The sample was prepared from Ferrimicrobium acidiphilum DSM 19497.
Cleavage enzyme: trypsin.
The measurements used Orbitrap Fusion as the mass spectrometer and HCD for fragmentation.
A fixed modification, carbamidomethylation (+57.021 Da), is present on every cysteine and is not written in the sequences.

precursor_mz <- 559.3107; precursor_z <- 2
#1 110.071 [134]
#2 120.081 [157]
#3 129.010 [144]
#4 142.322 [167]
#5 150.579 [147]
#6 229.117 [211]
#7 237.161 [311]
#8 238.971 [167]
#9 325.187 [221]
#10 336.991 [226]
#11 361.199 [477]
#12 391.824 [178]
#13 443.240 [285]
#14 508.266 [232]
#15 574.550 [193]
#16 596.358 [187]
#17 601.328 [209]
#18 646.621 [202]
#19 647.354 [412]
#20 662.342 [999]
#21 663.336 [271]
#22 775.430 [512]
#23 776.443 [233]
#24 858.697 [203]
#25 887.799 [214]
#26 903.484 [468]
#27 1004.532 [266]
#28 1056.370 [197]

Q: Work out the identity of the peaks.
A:
mz,ion
120.081,Imm-F
325.187,b3-H2O
361.199,y2
508.266,y3
662.342,y5
775.430,y6
903.484,y7
1004.532,y8

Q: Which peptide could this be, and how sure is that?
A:
1) ITQLGPFWR, probability 99%

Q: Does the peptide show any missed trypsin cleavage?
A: Missed sites: 0.